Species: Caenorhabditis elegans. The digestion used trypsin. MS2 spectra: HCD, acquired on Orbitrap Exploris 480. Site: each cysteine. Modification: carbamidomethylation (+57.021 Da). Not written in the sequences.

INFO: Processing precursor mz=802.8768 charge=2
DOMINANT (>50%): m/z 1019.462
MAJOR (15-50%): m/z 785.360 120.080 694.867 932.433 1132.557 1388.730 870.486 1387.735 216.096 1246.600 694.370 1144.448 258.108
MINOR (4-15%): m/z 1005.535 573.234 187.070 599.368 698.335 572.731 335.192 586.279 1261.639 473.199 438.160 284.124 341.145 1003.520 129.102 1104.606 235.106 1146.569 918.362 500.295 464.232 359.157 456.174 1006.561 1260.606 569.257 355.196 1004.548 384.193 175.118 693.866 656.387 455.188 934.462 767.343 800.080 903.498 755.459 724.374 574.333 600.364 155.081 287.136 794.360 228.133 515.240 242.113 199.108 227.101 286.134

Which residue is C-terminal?
The residue is lysine (K).

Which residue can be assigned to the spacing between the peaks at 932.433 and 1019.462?
For a gap of 87.029, the match is serine (S), with residue mass 87.032.

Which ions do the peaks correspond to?
immonium F (120.080) | y1-H2O (129.102) | b2 (187.070) | internal TN (216.096) | internal NI (228.133) | internal SF (235.106) | b3 (258.108) | internal ATN (287.136) | y3 (335.192) | b4-H2O (341.145) | b4 (359.157) | b5-H2O (455.188) | b5-NH3 (456.174) | y4 (464.232) | b5 (473.199) | b6-NH3 (569.257) | b6 (586.279) | y6 (698.335) | y14^2 (767.343) | y7 (785.360) | prec-NH3^2 (794.360) | y8 (932.433) | y9 (1019.462) | y10 (1132.557) | y11 (1246.600)

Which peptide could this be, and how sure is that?
ADATNISFSSFESTK
Confidence: high
Close rivals: -

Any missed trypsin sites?
No, none.